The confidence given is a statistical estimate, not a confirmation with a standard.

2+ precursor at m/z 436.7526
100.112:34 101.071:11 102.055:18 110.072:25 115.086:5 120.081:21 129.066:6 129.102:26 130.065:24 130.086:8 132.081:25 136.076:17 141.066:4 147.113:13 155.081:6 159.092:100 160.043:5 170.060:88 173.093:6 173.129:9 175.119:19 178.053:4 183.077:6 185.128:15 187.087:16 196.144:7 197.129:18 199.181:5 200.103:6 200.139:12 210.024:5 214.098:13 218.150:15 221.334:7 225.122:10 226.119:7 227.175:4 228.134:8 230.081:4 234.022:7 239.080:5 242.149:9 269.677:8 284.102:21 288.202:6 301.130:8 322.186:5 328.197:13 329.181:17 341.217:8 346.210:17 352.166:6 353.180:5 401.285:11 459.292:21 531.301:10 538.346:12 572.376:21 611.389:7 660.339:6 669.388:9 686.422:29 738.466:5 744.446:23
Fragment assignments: 159.092 immonium W, 686.422 y6, 129.102 y1-H2O, 572.376 y5, 459.292 y4, 284.102 b2-NH3, 346.210 y3, 329.181 y3-NH3, 218.150 y2, 147.113 y1, 328.197 y3-H2O, 200.139 y2-H2O, 101.071 immonium Q, 669.388 y6-NH3, 130.086 y1-NH3, 301.130 b2, 341.217 int. NLI
Shortlist:
* WNLIQAK [almost certain, 99%]
Modified residues: none | Elemental formula: C41H65N11O10 | Calculated mass: 871.4916 Da | Intensity explained: 38% | Precursor neutral mass: 871.491 Da

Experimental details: Digestion was done with trypsin. The instrument in this experiment was Orbitrap Fusion. Fragment peaks have been charge-reduced to 1+ wherever their charge could be determined.